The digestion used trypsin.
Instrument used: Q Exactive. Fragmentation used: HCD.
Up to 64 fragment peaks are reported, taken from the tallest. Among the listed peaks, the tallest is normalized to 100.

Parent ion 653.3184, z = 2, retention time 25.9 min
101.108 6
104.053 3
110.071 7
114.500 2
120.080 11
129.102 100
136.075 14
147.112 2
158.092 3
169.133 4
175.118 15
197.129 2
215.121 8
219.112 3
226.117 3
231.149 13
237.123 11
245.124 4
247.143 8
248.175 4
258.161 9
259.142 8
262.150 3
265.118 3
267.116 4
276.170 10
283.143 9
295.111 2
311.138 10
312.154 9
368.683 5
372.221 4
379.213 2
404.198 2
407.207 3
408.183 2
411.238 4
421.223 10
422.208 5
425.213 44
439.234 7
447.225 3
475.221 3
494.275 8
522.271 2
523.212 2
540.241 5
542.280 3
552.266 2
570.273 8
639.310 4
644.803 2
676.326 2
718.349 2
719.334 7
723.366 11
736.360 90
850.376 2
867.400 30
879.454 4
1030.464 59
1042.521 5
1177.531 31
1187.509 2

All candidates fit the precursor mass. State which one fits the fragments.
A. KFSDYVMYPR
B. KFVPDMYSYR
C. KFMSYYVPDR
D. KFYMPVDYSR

KFYMPVDYSR, listed as D.

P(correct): 99%
Peak annotations:
101.108: a1+
104.053: imm. M
120.080: imm. F
136.075: imm. Y
158.092: y1-NH3+
169.133: int PV-CO
175.118: y1+
197.129: int PV
245.124: y2-NH3+
248.175: a2+
258.161: b2-H2O+
259.142: b2-NH3+
262.150: y2+
267.116: int YM-CO
276.170: b2+
283.143: int FY-CO
295.111: int YM
311.138: int FY
312.154: int PVD
368.683: y6++
407.207: y3-H2O+
408.183: y3-NH3+
411.238: a3+
421.223: b3-H2O+
422.208: b3-NH3+
425.213: y3+
439.234: b3+
475.221: int PVDY
523.212: y4-NH3+
540.241: y4+
542.280: a4+
552.266: b4-H2O+
570.273: b4+
639.310: y5+
644.803: precursor-NH3++
718.349: y6-H2O+
719.334: y6-NH3+
736.360: y6+
850.376: y7-NH3+
867.400: y7+
1030.464: y8+
1177.531: y9+